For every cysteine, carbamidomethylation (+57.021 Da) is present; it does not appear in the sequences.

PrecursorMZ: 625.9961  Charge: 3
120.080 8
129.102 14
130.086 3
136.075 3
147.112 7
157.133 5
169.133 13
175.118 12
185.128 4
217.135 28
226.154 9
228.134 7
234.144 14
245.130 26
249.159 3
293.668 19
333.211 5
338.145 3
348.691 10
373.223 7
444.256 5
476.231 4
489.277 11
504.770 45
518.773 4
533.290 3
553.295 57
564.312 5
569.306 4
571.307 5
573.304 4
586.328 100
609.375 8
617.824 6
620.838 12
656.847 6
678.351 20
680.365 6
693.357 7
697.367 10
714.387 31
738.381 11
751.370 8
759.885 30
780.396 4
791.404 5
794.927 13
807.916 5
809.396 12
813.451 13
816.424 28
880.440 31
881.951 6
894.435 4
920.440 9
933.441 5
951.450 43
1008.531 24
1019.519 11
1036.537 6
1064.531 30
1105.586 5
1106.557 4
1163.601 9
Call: LMIYDVSK[Carbamyl]RPSGVPDR
ID confidence: doubtful, 30%
Precursor neutral mass: 1874.966 Da
Marked peaks: 136.075 immonium Y, 175.118 y1, 217.135 a2, 245.130 b2, 571.307 y10^2, 620.838 y11^2, 678.351 y12^2, 751.370 y13-NH3^2, 759.885 y13^2, 807.916 y14-NH3^2, 816.424 y14^2, 881.951 y15^2

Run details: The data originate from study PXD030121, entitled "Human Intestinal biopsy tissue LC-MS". The analysed material came from Homo sapiens. Proteomic analysis of colon biopsy tissue from ulcerative colitis patients, comparing responders and non-responders to infliximab, and severe versus mild disease without infliximab history. The aim is to identify candidate drug targets and predictors of non-response to infliximab. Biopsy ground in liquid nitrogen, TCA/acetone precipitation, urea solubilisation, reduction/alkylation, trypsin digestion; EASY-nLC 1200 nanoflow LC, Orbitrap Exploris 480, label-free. Sample conditions: material: colon biopsy tissue; clinical group: severe ulcerative colitis; treatment: none (no infliximab history). Cleaved with trypsin. Fragmentation by HCD; spectra measured on Orbitrap Exploris 480.